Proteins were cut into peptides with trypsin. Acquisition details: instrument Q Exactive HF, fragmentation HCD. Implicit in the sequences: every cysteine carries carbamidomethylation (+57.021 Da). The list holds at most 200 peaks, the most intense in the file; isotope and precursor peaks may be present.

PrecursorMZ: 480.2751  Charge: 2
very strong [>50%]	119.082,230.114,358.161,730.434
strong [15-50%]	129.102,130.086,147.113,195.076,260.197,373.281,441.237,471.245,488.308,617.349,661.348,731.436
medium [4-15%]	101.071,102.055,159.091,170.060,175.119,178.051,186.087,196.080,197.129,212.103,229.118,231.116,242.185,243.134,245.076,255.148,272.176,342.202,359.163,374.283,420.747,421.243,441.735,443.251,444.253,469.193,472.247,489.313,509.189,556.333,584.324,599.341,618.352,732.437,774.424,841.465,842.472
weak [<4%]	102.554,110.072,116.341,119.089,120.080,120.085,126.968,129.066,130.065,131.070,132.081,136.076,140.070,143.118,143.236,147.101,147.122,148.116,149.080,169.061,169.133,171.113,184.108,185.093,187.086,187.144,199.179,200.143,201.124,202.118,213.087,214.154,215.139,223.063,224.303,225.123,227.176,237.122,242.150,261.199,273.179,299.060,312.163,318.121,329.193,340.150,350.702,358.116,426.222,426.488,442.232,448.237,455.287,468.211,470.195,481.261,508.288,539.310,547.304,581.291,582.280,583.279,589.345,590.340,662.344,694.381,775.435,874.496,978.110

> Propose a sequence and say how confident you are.
TQLEDLLK - 99%

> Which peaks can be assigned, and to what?
101.071 imm Q | 102.055 imm E | 129.102 y1-H2O | 130.086 y1-NH3 | 147.113 y1 | 148.116 y1 M+1 | 202.118 a2 | 212.103 b2-H2O | 213.087 b2-NH3 | 230.114 b2 | 231.116 b2 M+1 | 242.185 y2-H2O | 260.197 y2 | 261.199 y2 M+1 | 340.150 int LED-H2O | 342.202 int DLL | 358.161 int LED | 359.163 int LED M+1 | 373.281 y3 | 374.283 y3 M+1 | 420.747 y7-H2O++ | 471.245 int LEDL | 472.247 int LEDL M+1 | 488.308 y4 | 489.313 y4 M+1 | 599.341 y5-H2O | 617.349 y5 | 618.352 y5 M+1 | 730.434 y6 | 731.436 y6 M+1 | 732.437 y6 M+2 | 841.465 y7-NH3 | 842.472 y7-NH3 M+1